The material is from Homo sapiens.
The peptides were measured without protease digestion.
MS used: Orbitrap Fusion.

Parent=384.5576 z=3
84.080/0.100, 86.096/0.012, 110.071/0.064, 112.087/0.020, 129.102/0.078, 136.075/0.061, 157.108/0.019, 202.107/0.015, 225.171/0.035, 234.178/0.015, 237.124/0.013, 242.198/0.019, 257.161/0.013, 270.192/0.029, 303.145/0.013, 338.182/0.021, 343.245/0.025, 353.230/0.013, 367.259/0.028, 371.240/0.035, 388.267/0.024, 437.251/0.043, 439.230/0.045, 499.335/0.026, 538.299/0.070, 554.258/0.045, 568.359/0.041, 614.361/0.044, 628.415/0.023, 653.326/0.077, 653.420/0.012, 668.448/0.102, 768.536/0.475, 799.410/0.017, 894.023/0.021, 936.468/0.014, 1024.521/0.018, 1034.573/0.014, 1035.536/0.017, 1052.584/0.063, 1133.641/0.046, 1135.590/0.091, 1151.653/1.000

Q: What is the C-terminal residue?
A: V = valine.

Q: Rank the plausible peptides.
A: RLTKDTYRV, 0.99

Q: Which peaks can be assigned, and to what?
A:
y3 +YRV: 437.251
y4 +T: 538.299
y5 +D: 653.326
b2 +RL: 270.192
b3 +T: 371.240
b4 +K: 499.335
b5 +D: 614.361
b8 +TYR: 1034.573
y2-NH3: 257.161
b3-H2O: 353.230
a2: 242.198
a3: 343.245
precursor: 1151.653
immonium K-NH3: 84.080
immonium L/I: 86.096
immonium R-NH3: 112.087
immonium Y: 136.075

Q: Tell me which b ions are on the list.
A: b2, b3, b4, b5 and b8.

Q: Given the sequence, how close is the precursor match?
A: We calculate m/z 384.5559, so the error is +4.4 ppm.

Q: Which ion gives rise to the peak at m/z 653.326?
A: The peak at m/z 653.326 is the ion y5, which here means the last 5 residues (DTYRV), charge 1+.